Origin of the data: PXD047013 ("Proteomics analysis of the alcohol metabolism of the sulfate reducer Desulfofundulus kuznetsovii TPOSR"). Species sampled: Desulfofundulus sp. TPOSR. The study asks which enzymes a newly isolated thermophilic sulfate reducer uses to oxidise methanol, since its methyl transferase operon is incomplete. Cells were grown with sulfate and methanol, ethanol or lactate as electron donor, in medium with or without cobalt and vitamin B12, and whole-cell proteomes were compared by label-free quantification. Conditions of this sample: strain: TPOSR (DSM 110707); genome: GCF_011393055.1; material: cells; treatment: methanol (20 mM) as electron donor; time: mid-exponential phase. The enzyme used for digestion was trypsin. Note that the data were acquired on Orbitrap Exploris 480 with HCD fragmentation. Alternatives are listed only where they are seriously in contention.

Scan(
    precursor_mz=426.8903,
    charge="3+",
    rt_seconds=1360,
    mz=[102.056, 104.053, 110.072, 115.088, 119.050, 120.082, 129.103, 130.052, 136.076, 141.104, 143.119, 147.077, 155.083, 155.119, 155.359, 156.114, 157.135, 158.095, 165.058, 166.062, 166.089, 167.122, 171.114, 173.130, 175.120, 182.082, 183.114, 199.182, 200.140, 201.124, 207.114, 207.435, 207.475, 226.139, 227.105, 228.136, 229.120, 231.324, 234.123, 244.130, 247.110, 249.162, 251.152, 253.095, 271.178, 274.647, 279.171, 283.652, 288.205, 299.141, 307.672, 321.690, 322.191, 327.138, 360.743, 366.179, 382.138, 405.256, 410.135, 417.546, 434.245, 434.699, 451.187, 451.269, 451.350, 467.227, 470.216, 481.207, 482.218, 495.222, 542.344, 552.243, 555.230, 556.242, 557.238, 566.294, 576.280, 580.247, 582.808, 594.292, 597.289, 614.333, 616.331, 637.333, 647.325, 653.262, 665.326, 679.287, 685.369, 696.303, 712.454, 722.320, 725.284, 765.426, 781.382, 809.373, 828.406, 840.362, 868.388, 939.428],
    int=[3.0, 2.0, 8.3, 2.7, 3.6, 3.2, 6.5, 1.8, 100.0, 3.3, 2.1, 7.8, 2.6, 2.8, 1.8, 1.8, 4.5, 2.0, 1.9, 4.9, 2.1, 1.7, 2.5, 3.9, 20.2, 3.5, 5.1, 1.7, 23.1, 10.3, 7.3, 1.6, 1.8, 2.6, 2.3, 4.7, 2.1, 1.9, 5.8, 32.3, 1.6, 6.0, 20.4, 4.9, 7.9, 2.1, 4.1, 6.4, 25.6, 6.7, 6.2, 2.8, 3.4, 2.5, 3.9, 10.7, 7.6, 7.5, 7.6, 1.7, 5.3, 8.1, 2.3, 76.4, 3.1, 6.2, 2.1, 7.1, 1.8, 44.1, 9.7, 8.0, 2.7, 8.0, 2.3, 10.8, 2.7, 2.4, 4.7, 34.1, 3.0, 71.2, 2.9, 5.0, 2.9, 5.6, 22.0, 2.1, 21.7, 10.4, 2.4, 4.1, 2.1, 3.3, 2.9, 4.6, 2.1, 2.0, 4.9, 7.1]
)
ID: IHDEVAYYIR
Probability correct: 0.75
Also possible: LHDEVAYYIR, 0.20
Mass alone cannot separate the I and L versions.
Peaks accounted for (top candidate):
102.056,Imm-E
110.072,Imm-H
136.076,Imm-Y
143.119,int. VA-CO
158.095,y1-NH3
171.114,int. VA
175.120,y1
201.124,int. EV-CO
226.139,y3++
229.120,int. EV
251.152,b2
253.095,int. HD
271.178,y2-NH3
288.205,y2
299.141,int. YY-CO
307.672,y4++
327.138,int. YY
366.179,b3
382.138,int. HDE
434.245,y3-NH3
451.269,y3
467.227,a4
481.207,int. HDEV
495.222,b4
566.294,a5
576.280,b5-H2O
594.292,b5
614.333,y4
637.333,a6
647.325,b6-H2O
665.326,b6
685.369,y5